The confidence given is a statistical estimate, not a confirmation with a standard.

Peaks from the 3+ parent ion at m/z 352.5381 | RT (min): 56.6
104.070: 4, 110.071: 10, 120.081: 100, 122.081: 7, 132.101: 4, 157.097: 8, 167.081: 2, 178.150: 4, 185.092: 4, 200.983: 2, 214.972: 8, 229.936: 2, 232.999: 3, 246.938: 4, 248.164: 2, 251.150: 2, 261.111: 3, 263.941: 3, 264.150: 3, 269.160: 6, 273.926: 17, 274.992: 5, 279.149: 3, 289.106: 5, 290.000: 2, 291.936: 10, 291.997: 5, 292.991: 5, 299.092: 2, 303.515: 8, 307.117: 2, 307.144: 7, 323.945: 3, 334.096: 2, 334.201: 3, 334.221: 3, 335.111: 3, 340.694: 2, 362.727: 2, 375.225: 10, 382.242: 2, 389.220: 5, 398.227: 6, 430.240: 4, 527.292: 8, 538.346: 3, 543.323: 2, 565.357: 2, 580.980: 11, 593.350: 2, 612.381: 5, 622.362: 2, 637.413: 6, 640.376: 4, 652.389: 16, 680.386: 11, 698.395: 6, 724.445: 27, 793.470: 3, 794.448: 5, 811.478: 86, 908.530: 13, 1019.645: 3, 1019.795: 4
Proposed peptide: FPSSVRIHL
Match confidence: 99%
Elemental formula: C49H78N14O12; Precursor mass error: +0.1 ppm; Share of listed intensity explained: 59%; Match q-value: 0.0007; Protein match: Replication factor C subunit 5 (RFC5, P40937); Residues: 293-301; Order taken from the database: none
What each peak is:
104.070: 4 (?), 110.071: 10 (imm(H)), 120.081: 100 (imm(F)), 122.081: 7 (?), 132.101: 4 (y1), 157.097: 8 (internal PS-CO), 167.081: 2 (internal PS-H2O), 178.150: 4 (?), 185.092: 4 (internal PS), 200.983: 2 (?), 214.972: 8 (?), 229.936: 2 (?), 232.999: 3 (?), 246.938: 4 (?), 248.164: 2 (?), 251.150: 2 (y2-H2O), 261.111: 3 (?), 263.941: 3 (?), 264.150: 3 (?), 269.160: 6 (y2), 273.926: 17 (?), 274.992: 5 (?), 279.149: 3 (?), 289.106: 5 (?), 290.000: 2 (?), 291.936: 10 (?), 291.997: 5 (?), 292.991: 5 (?), 299.092: 2 (?), 303.515: 8 (y8(3+)), 307.117: 2 (?), 307.144: 7 (?), 323.945: 3 (?), 334.096: 2 (?), 334.201: 3 (?), 334.221: 3 (?), 335.111: 3 (?), 340.694: 2 (?), 362.727: 2 (y6(2+)), 375.225: 10 (?), 382.242: 2 (y3), 389.220: 5 (?), 398.227: 6 (?), 430.240: 4 (internal SSVR), 527.292: 8 (internal PSSVR), 538.346: 3 (y4), 543.323: 2 (?), 565.357: 2 (?), 580.980: 11 (?), 593.350: 2 (?), 612.381: 5 (?), 622.362: 2 (?), 637.413: 6 (y5), 640.376: 4 (internal PSSVRI), 652.389: 16 (?), 680.386: 11 (?), 698.395: 6 (?), 724.445: 27 (y6), 793.470: 3 (y7-H2O), 794.448: 5 (y7-NH3), 811.478: 86 (y7), 908.530: 13 (y8), 1019.645: 3 (?), 1019.795: 4 (?)

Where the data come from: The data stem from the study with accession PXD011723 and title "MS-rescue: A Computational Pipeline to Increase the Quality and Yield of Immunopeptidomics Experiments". The sample was obtained from Homo sapiens. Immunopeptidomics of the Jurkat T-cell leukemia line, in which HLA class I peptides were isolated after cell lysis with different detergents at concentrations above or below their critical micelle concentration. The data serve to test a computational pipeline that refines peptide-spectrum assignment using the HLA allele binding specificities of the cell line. Experimental condition: strain: Jurkat; material: cells; health: T-cell acute lymphoblastic leukemia; treatment: lysis with Triton X-100; dose: 0.113% (w/v); detergent concentration: high relative to critical micelle concentration; extract: HLA class I immunoprecipitation (W6/32); fraction: pooled odd fractions. Protease treatment was omitted before the peptides were measured. Measured on Orbitrap Fusion Lumos.